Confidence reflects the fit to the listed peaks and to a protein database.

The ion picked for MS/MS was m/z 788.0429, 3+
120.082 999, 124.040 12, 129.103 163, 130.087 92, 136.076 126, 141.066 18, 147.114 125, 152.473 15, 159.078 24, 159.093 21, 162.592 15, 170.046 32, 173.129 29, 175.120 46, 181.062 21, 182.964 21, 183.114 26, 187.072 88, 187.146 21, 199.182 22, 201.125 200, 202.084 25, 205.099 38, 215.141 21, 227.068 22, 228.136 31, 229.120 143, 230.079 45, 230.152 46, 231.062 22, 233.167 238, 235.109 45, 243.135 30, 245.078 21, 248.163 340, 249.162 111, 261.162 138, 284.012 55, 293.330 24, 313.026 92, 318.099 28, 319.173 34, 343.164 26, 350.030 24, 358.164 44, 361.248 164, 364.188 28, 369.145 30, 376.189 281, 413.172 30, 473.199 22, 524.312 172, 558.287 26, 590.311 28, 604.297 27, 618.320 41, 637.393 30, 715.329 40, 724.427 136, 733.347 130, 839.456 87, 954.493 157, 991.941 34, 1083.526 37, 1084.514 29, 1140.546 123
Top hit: FLDLEDINDFGEDDSLYITK (99%)
Calculated monoisotopic mass: 2361.0900 Da
Error: +7.1 ppm
Explained intensity: 84%
Bond coverage: 14 of 19
Protein: Follistatin-related protein 4 (FSTL4, Q6MZW2)
Residues: 291-310
Measured neutral mass: 2361.107 Da
Assigned peaks: F immonium = 120.08, y2 = 248.16, b3 = 376.19, a2 = 233.17, SL internal = 201.13, y4 = 524.31, y3 = 361.25, y1-H2O = 129.10, y8 = 954.49, LD internal = 229.12, b2 = 261.16, y6 = 724.43, b6 = 733.35, Y immonium = 136.08, y1 = 147.11, y10 = 1140.55, y1-NH3 = 130.09, GE internal = 187.07, y7 = 839.46, y2-H2O = 230.15, ND internal = 230.08, DLE internal = 358.16, b5 = 618.32, b6-H2O = 715.33, FG internal = 205.10, y9 = 1083.53, IN internal = 228.14, y5 = 637.39, LE internal = 243.14, SL-CO internal = 173.13, SLY internal = 364.19, DIN internal = 343.16, SL-H2O internal = 183.11, ND-CO internal = 202.08, GE-CO internal = 159.08, DD internal = 231.06, ED-H2O internal = 227.07, ED internal = 245.08, IT internal = 215.14, IT-CO internal = 187.15

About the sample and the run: Sample: Homo sapiens. Fragmentation method: HCD.